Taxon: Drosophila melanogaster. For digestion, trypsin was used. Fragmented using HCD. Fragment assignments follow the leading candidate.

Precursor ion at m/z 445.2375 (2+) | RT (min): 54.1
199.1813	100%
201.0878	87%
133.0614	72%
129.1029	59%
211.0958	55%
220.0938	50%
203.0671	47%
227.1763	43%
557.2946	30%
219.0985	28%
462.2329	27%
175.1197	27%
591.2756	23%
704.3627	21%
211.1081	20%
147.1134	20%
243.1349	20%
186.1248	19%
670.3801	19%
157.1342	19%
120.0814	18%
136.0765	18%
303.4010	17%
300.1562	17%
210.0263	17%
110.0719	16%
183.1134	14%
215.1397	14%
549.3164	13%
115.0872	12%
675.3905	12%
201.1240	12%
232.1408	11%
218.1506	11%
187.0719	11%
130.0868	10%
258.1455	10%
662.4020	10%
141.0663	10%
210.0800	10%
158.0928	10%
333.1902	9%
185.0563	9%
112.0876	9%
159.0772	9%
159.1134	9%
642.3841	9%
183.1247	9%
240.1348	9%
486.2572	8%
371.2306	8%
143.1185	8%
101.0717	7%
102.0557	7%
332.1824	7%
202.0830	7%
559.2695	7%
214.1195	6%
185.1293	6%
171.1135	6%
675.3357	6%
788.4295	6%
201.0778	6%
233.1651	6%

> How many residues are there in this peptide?
The peptide has 8 residues.

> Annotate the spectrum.
133.0614	y1 +N
220.0938	y2 +S
258.1455	b2 +KE
371.2306	b3 +L
486.2572	b4 +D
557.2946	b5 +A
670.3801	b6 +I
202.0830	y2-H2O
203.0671	y2-NH3
240.1348	b2-H2O
642.3841	a6
300.1562	internal-LDA
102.0557	imm(E)

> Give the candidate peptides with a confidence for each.
KELDAISN [confident, 99%]

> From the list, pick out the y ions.
y1 and y2.

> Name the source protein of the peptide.
Very long-chain-fatty-acid--CoA ligase bubblegum (bgm, Q9V3S9), residues 534 to 541.